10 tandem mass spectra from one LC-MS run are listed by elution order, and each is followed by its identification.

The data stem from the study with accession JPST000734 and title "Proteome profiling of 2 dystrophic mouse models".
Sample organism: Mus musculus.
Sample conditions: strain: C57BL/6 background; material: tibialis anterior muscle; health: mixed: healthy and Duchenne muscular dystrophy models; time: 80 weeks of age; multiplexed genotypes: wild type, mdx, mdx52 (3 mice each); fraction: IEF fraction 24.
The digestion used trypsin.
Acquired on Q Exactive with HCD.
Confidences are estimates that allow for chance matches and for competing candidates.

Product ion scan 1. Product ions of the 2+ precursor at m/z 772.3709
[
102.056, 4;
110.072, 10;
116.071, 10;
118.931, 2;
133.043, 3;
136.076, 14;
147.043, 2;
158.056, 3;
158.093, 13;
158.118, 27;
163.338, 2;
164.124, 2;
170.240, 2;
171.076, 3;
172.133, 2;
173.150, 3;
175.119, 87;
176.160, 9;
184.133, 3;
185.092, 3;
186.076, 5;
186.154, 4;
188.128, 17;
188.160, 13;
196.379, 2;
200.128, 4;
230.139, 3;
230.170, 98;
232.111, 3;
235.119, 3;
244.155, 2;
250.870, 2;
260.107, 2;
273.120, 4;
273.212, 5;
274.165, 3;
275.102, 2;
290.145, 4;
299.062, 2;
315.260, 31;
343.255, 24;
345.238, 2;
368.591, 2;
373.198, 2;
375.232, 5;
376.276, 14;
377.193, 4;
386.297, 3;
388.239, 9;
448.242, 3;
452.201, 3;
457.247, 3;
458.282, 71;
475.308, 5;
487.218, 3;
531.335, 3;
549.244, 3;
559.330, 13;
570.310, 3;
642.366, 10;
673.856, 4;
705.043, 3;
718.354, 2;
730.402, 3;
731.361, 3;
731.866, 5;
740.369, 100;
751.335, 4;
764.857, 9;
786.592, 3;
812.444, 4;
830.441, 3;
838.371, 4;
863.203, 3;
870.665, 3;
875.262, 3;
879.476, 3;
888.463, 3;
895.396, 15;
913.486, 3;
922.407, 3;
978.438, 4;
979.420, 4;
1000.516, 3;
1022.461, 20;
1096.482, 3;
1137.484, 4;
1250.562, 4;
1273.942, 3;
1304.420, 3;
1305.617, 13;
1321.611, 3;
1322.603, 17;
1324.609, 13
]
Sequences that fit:
* [+229.1629]-LDTM[+15.9949]STTC[+57.0215]VDR | 99%
Annotated peaks: 133.043 [imm. C(cam)], 158.093 [y1-NH3+], 175.119 [y1+], 230.170 [cleaved tag], 273.120 [y2-NH3+], 290.145 [y2+], 315.260 [a1+], 343.255 [b1+], 458.282 [b2+], 531.335 [a3+], 549.244 [y4+], 559.330 [b3+], 642.366 [b4-CH4SO+], 740.369 [precursor-CH4SO++], 751.335 [y6+], 830.441 [b6-CH4SO+], 838.371 [y7+], 1022.461 [y9-CH4SO+], 1137.484 [y10-CH4SO+], 1305.617 [b10-CH4SO+]

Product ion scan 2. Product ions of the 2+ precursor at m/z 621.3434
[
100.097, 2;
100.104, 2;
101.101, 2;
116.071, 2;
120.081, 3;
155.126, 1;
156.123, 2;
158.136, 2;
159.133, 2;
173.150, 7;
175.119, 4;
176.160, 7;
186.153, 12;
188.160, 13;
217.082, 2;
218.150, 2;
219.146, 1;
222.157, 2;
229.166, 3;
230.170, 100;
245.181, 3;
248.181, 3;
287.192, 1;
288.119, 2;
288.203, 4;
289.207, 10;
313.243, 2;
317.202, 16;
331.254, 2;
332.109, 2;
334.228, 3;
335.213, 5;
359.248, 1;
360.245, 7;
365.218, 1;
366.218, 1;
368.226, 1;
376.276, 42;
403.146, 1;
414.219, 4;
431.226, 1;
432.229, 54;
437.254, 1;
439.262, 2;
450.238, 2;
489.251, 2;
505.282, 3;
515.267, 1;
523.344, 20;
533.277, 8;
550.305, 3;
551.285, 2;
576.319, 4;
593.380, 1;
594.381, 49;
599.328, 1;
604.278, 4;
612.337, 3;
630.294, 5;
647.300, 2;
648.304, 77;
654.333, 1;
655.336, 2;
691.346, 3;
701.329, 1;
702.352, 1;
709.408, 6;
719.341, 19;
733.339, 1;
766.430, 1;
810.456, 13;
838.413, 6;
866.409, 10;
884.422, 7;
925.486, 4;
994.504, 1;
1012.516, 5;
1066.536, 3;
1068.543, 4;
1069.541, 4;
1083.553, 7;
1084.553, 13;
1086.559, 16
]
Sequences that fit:
* [+229.1629]-SDTDAFK[+229.1629] | 99%
Annotated peaks: 120.081 [imm. F], 217.082 [int(DT)], 230.170 [cleaved tag], 288.119 [int(TDA)], 289.207 [a1+], 317.202 [b1+], 332.109 [int(DTD)], 359.248 [y1-NH3+], 376.276 [y1+], 403.146 [int(DTDA)], 414.219 [b2-H2O+], 432.229 [b2+], 505.282 [a3+], 515.267 [b3-H2O+], 523.344 [y2+], 533.277 [b3+], 594.381 [y3+], 612.337 [precursor-H2O++], 630.294 [b4-H2O+], 648.304 [b4+], 691.346 [a5+], 701.329 [b5-H2O+], 709.408 [y4+], 719.341 [b5+], 810.456 [y5+], 838.413 [a6+], 866.409 [b6+], 925.486 [y6+]

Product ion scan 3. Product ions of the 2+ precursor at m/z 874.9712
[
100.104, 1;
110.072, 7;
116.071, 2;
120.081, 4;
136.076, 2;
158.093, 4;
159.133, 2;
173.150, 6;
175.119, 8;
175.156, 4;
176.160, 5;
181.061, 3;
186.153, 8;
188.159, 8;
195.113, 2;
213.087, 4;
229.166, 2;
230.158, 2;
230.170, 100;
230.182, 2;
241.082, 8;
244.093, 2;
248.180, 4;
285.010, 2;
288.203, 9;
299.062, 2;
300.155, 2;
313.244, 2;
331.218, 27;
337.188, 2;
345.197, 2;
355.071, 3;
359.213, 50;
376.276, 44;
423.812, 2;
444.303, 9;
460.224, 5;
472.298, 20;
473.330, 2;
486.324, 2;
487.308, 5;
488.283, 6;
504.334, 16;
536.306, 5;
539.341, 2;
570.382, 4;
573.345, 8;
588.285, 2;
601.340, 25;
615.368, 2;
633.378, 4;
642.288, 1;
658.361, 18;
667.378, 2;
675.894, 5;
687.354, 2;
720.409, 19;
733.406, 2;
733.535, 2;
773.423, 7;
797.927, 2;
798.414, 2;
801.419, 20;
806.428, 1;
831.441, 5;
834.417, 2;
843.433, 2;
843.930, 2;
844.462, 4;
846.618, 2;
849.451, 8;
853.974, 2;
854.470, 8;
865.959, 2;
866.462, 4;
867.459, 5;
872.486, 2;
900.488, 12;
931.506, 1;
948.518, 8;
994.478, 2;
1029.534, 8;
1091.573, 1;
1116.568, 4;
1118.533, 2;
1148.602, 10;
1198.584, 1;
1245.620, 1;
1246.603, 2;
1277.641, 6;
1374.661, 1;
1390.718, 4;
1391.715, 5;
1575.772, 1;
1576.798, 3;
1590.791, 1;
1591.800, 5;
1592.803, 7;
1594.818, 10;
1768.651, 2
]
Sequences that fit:
* [+229.1629]-ELESELDAEQK[+229.1629] | 99%
Annotated peaks: 230.170 [cleaved tag], 300.155 [int(LDA)], 331.218 [a1+], 359.213 [b1+], 376.276 [y1+], 444.303 [a2+], 472.298 [b2+], 486.324 [y2-H2O+], 487.308 [y2-NH3+], 504.334 [y2+], 573.345 [a3+], 601.340 [b3+], 615.368 [y3-H2O+], 633.378 [y3+], 687.354 [y10-NH3++], 865.959 [precursor-H2O++], 866.462 [precursor-NH3++], 1116.568 [b8+], 1148.602 [y8+], 1277.641 [y9+], 1390.718 [y10+], 1391.715 [y10+ isotope]

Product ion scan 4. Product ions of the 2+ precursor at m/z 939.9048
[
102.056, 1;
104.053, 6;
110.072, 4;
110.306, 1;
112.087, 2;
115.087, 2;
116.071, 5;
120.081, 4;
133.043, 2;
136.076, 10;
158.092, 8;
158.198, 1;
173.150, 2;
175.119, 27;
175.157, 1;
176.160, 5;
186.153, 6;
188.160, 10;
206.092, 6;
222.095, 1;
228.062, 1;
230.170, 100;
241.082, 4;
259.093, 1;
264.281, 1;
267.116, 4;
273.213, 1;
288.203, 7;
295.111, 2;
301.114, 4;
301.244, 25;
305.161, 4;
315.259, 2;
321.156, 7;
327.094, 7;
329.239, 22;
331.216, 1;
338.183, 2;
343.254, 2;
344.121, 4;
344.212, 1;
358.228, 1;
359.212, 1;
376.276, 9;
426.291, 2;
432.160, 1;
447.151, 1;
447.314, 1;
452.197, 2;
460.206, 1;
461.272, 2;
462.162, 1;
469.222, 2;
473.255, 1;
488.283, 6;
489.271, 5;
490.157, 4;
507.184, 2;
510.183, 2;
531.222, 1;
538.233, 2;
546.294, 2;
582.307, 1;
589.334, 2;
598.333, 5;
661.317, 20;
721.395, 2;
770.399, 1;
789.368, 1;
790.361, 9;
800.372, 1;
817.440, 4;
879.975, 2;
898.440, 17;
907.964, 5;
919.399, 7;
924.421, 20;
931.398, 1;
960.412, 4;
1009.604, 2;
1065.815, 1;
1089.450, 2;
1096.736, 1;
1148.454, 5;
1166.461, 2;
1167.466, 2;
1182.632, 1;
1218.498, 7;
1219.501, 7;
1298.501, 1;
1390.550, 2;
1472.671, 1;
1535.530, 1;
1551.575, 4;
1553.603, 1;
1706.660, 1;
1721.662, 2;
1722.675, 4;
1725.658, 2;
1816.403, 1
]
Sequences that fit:
* [+229.1629]-VC[+57.0215]GDEEC[+57.0215]SMLMYR | 99%
Annotated peaks: 102.056 [imm. E], 104.053 [imm. M], 112.087 [imm. R-NH3], 133.043 [imm. C(cam)], 136.076 [imm. Y], 158.092 [y1-NH3+], 175.119 [y1+], 230.170 [cleaved tag], 301.244 [a1+], 321.156 [y2-NH3+], 329.239 [b1+], 338.183 [y2+], 452.197 [y3-NH3+], 461.272 [a2+], 469.222 [y3+], 489.271 [b2+], 546.294 [b3+], 582.307 [y4+], 661.317 [b4+], 790.361 [b5+], 800.372 [y6+], 919.399 [b6+], 931.398 [precursor-NH3++], 960.412 [y7+], 1089.450 [y8+], 1148.454 [b8-H2O+], 1166.461 [b8+], 1167.466 [b8+ isotope], 1218.498 [y9+], 1219.501 [y9+ isotope], 1390.550 [y11+]

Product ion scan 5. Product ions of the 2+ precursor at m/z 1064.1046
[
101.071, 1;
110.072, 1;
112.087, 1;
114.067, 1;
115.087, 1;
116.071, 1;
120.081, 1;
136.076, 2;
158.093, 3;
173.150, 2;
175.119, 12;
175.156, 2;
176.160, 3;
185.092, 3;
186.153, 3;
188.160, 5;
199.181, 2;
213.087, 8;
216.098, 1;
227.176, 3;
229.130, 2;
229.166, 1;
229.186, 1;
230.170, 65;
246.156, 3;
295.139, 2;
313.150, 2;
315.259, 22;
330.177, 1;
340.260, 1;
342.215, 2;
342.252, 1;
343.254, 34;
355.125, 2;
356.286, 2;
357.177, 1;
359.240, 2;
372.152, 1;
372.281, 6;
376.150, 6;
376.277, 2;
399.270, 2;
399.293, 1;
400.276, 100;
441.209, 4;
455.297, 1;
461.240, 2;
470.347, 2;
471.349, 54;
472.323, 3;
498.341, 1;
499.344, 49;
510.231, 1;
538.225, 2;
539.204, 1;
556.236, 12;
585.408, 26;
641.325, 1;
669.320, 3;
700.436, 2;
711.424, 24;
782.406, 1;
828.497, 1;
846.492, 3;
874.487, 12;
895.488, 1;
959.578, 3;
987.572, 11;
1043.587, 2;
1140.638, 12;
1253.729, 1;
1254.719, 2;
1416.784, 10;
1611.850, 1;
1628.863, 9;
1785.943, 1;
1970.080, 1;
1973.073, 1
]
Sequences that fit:
* [+229.1629]-LGVPDYIPSQQDILLAR | 99%
Annotated peaks: 101.071 [imm. Q], 112.087 [imm. R-NH3], 136.076 [imm. Y], 158.093 [y1-NH3+], 175.119 [y1+], 185.092 [int(PS)], 199.181 [int(IL-CO)], 213.087 [int(PD)], 216.098 [int(SQ)], 227.176 [int(IL)], 229.130 [y2-NH3+], 230.170 [cleaved tag], 246.156 [y2+], 295.139 [int(PSQ-H2O)], 313.150 [int(PSQ)], 315.259 [a1+], 340.260 [int(ILL)], 342.215 [y3-NH3+], 343.254 [b1+], 357.177 [int(QDI)], 359.240 [y3+], 372.152 [int(QQD)], 372.281 [a2+], 376.150 [int(PDY)], 400.276 [b2+], 441.209 [int(PSQQ)], 455.297 [y4-NH3+], 461.240 [int(YIPS)], 471.349 [a3+], 472.323 [y4+], 499.344 [b3+], 556.236 [int(PSQQD)], 585.408 [y5+], 669.320 [int(PSQQDI)], 700.436 [y6+], 711.424 [b5+], 828.497 [y7+], 846.492 [a6+], 874.487 [b6+], 959.578 [a7+], 987.572 [b7+], 1043.587 [y9+], 1140.638 [y10+], 1253.729 [y11+], 1416.784 [y12+], 1611.850 [y14-NH3+], 1628.863 [y14+]

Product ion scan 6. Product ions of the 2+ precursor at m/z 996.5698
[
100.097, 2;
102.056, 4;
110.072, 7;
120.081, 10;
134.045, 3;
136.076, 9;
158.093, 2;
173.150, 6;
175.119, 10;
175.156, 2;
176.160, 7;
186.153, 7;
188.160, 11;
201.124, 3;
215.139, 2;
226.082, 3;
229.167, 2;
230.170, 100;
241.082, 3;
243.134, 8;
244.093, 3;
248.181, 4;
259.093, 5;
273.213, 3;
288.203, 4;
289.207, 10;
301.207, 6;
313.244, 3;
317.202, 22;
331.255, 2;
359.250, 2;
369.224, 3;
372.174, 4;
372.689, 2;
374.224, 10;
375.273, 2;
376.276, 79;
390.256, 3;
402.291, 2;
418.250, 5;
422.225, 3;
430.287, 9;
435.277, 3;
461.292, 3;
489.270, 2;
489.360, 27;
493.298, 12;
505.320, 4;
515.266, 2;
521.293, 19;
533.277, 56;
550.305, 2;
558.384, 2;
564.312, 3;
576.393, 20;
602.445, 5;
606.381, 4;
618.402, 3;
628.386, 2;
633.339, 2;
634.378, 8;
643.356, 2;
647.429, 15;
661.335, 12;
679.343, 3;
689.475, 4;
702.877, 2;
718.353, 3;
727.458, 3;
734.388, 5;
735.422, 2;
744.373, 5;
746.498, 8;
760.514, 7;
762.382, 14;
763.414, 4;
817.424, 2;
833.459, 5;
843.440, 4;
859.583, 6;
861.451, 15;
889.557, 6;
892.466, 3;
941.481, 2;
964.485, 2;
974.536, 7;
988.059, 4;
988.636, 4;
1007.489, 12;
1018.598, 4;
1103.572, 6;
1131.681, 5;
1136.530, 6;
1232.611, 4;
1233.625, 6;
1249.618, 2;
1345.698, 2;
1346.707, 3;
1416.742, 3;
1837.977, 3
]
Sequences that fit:
* [+229.1629]-STDQTVLEELASIK[+229.1629] | 99%
Annotated peaks: 102.056 [imm. E], 201.124 [int(TV)], 215.139 [int(LE-CO)], 230.170 [cleaved tag], 241.082 [int(EE-H2O)], 243.134 [int(LE)], 244.093 [int(DQ)], 259.093 [int(EE)], 289.207 [a1+], 317.202 [b1+], 359.250 [y1-NH3+], 372.174 [int(LEE)], 376.276 [y1+], 390.256 [a2+], 418.250 [b2+], 489.360 [y2+], 515.266 [b3-H2O+], 533.277 [b3+], 558.384 [y3-H2O+], 576.393 [y3+], 633.339 [a4+], 647.429 [y4+], 661.335 [b4+], 734.388 [a5+], 744.373 [b5-H2O+], 760.514 [y5+], 762.382 [b5+], 833.459 [a6+], 843.440 [b6-H2O+], 861.451 [b6+], 889.557 [y6+], 974.536 [b7+], 988.059 [precursor-NH3++], 1018.598 [y7+], 1103.572 [b8+], 1131.681 [y8+], 1232.611 [b9+], 1233.625 [b9+ isotope], 1345.698 [b10+], 1346.707 [b10+ isotope], 1416.742 [b11+]

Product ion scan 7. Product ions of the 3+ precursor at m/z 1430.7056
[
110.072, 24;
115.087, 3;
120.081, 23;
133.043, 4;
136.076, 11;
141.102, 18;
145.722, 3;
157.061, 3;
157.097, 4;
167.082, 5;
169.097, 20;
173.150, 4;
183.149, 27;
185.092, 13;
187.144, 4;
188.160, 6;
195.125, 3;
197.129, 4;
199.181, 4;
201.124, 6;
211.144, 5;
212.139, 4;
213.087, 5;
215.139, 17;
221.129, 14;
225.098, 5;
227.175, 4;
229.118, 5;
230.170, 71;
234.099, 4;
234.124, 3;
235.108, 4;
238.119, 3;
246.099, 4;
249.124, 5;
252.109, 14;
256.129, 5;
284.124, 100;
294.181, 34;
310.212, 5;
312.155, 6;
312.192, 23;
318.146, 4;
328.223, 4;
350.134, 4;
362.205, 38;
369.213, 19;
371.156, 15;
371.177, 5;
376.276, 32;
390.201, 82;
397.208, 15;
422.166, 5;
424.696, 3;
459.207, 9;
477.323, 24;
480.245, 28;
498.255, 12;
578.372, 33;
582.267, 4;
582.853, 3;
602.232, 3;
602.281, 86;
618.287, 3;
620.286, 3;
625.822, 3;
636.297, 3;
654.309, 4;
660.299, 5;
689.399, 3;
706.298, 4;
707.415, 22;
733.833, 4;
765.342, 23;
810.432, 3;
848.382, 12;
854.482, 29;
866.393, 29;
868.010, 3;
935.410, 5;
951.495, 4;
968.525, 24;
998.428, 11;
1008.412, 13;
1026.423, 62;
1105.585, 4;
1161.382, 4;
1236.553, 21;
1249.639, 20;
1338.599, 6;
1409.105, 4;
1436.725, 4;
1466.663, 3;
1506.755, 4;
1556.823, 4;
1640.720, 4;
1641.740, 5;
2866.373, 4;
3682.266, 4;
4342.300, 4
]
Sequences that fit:
* [+229.1629]-C[+57.0215]PDYTC[+57.0215]PITFSSPADITILLDSSASVGSHNFETTK[+229.1629] | 90%
Annotated peaks: 110.072 [imm. H], 120.081 [imm. F], 133.043 [imm. C(cam)], 136.076 [imm. Y], 141.102 [int(PA-CO)], 157.097 [int(VG)], 167.082 [int(SP-H2O)], 169.097 [int(PA)], 183.149 [int(PI-CO)], 185.092 [int(SP)], 187.144 [int(IT-CO)], 197.129 [int(IT-H2O)], 199.181 [int(IL-CO)], 201.124 [int(DI-CO)], 211.144 [int(PI)], 213.087 [int(PD)], 215.139 [int(IT)], 221.129 [int(TF-CO)], 225.098 [int(SH)], 227.175 [int(IL)], 229.118 [int(DI)], 230.170 [cleaved tag], 235.108 [int(FS)], 238.119 [int(SPA-H2O)], 249.124 [int(TF)], 252.109 [int(HN)], 256.129 [int(SPA)], 284.124 [int(PAD)], 294.181 [int(PIT-H2O)], 310.212 [int(ITI-H2O)], 312.192 [int(PIT)], 328.223 [int(ITI)], 362.205 [a1+], 371.156 [int(SPAD)], 371.177 [int(C[+57.0215]PI)], 376.276 [y1+], 390.201 [b1+], 397.208 [int(PADI)], 477.323 [y2+], 498.255 [int(PADIT)], 578.372 [y3+], 602.281 [b3+], 689.399 [y4-H2O+], 707.415 [y4+], 765.342 [b4+], 848.382 [b5-H2O+], 854.482 [y5+], 866.393 [b5+], 951.495 [y6-NH3+], 968.525 [y6+], 998.428 [a6+], 1008.412 [b6-H2O+], 1026.423 [b6+], 1105.585 [y7+], 1236.553 [b8+], 1249.639 [y9+], 1466.663 [b10-H2O+], 1640.720 [b12-H2O+]

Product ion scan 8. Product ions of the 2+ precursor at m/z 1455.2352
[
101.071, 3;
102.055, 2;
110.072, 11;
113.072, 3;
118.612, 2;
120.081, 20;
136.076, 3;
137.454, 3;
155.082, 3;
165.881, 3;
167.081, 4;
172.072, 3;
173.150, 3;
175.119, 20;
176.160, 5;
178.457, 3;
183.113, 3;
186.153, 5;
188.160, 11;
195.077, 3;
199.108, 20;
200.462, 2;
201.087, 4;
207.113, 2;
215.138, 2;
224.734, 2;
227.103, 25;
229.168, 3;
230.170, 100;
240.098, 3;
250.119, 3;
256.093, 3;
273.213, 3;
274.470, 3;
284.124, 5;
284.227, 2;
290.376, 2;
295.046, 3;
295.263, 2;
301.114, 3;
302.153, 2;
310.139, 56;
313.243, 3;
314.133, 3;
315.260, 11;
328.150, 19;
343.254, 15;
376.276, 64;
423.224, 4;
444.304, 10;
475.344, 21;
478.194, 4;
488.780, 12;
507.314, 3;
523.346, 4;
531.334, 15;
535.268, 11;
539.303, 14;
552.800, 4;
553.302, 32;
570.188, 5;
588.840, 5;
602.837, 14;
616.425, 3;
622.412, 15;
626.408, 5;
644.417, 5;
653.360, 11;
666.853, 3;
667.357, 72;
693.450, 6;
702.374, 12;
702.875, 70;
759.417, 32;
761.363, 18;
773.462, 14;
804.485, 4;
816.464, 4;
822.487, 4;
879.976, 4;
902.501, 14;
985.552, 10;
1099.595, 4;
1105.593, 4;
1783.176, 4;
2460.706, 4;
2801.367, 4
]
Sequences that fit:
* [+229.1629]-LTSLEEFM[+15.9949]AANNNLELIPESLC[+57.0215]R | 90%
Annotated peaks: 102.055 [imm. E], 120.081 [imm. F], 175.119 [y1+], 230.170 [cleaved tag], 315.260 [a1+], 343.254 [b1+], 444.304 [b2+], 531.334 [b3+], 535.268 [y4+], 616.425 [a4+], 626.408 [b4-H2O+], 644.417 [b4+], 761.363 [y6+], 773.462 [b5+], 902.501 [b6+]

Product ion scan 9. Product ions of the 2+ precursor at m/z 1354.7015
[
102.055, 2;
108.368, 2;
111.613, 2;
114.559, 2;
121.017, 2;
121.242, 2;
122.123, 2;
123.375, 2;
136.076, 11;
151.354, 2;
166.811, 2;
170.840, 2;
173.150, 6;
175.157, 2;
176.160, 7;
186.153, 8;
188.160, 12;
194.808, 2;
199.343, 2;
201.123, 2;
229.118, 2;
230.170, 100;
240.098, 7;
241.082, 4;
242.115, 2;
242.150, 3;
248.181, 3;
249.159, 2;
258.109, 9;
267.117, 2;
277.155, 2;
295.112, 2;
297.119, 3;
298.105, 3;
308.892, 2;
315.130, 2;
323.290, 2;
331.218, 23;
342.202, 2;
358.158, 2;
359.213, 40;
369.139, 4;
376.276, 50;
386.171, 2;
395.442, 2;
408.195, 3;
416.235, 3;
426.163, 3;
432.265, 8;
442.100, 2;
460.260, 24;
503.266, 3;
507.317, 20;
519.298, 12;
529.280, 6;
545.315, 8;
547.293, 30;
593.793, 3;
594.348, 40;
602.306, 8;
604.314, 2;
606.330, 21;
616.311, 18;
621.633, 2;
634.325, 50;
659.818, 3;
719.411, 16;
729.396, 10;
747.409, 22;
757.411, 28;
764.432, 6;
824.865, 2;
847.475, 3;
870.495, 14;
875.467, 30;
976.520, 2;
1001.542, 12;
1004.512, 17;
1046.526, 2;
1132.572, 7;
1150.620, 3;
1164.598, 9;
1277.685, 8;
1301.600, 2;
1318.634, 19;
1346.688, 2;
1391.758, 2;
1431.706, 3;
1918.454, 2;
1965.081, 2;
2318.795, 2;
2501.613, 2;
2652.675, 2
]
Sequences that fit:
* [+229.1629]-ETSSLQEQADILYMLYSMK[+229.1629] | 99%
Annotated peaks: 102.055 [imm. E], 136.076 [imm. Y], 201.123 [int(SL)], 229.118 [int(DI)], 230.170 [cleaved tag], 240.098 [int(QE-H2O)], 242.150 [int(LQ)], 249.159 [int(LY-CO)], 258.109 [int(QE)], 267.117 [int(YM-CO)], 277.155 [int(LY)], 295.112 [int(YM)], 315.130 [int(QAD)], 331.218 [a1+], 342.202 [int(DIL)], 359.213 [b1+], 376.276 [y1+], 408.195 [int(LYM)], 432.265 [a2+], 460.260 [b2+], 507.317 [y2+], 519.298 [a3+], 529.280 [b3-H2O+], 547.293 [b3+], 594.348 [y3+], 606.330 [a4+], 616.311 [b4-H2O+], 634.325 [b4+], 719.411 [a5+], 729.396 [b5-H2O+], 747.409 [b5+], 757.411 [y4+], 847.475 [a6+], 870.495 [y5+], 875.467 [b6+], 976.520 [a7+], 1001.542 [y6+], 1004.512 [b7+], 1132.572 [b8+], 1164.598 [y7+], 1277.685 [y8+], 1301.600 [b10-NH3+], 1318.634 [b10+], 1431.706 [b11+]

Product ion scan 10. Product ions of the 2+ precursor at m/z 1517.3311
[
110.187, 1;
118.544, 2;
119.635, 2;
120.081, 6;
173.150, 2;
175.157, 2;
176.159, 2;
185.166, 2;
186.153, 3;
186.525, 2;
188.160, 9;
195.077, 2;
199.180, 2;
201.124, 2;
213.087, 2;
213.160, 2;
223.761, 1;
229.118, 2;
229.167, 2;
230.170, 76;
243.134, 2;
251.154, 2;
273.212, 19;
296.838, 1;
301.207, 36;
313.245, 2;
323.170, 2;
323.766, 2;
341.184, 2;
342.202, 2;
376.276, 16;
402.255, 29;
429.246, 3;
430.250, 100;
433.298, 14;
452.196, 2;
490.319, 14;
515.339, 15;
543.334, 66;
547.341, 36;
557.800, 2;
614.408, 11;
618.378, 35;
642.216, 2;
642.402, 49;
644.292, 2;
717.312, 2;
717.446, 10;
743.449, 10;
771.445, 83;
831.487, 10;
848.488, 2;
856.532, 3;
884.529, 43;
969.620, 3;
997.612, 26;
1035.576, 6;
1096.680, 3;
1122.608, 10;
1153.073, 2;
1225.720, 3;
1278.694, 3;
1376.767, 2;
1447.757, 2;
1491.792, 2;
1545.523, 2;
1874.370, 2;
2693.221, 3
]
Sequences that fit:
* [+229.1629]-AELVEIIVETEAQTGVSGFNVAGGGK[+229.1629] | 99%
Annotated peaks: 120.081 [imm. F], 185.166 [int(LV-CO)], 201.124 [int(VE-CO)], 213.160 [int(LV)], 229.118 [int(VE)], 230.170 [cleaved tag], 243.134 [int(EL)], 273.212 [a1+], 301.207 [b1+], 342.202 [int(ELV)], 376.276 [y1+], 402.255 [a2+], 430.250 [b2+], 433.298 [y2+], 490.319 [y3+], 515.339 [a3+], 543.334 [b3+], 547.341 [y4+], 614.408 [a4+], 618.378 [y5+], 642.402 [b4+], 717.446 [y6+], 743.449 [a5+], 771.445 [b5+], 831.487 [y7+], 856.532 [a6+], 884.529 [b6+], 969.620 [a7+], 997.612 [b7+], 1035.576 [y9+], 1096.680 [b8+], 1122.608 [y10+], 1225.720 [b9+], 1278.694 [y12+]